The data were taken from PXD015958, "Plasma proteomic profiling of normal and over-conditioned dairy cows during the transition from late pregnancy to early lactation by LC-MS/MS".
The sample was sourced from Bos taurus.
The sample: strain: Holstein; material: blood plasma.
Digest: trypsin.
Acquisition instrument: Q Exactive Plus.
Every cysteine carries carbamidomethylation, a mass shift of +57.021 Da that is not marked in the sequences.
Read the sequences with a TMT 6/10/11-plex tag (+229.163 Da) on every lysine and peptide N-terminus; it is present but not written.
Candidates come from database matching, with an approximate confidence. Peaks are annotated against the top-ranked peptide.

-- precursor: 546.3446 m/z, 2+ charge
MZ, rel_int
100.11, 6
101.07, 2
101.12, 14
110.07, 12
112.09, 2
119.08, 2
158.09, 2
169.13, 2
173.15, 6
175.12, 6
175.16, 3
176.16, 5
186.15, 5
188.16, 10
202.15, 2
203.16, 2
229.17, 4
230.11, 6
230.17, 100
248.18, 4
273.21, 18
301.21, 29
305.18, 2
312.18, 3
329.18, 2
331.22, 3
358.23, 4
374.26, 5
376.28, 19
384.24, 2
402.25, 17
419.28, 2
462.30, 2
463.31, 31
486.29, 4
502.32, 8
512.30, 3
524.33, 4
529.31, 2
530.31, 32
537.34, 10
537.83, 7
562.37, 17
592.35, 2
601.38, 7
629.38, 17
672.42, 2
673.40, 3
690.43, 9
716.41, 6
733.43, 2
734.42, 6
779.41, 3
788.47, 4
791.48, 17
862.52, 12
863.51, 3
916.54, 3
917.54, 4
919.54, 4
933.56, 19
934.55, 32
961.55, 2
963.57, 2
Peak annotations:
230.17	whole tag
331.22	b1
374.26	a2
384.24	b2-H2O
402.25	b2
463.31	y2
502.32	a4
512.30	b4-H2O
530.31	b4
537.34	precursor-H2O(2+)
537.83	precursor-NH3(2+)
562.37	y3
601.38	a5
629.38	b5
672.42	y5-H2O
673.40	y5-NH3
690.43	y5
Proposed peptide: TAGAVKS
Confidence in the match: likely, 80%
Next best: n/a
Observed mass: 1090.675 Da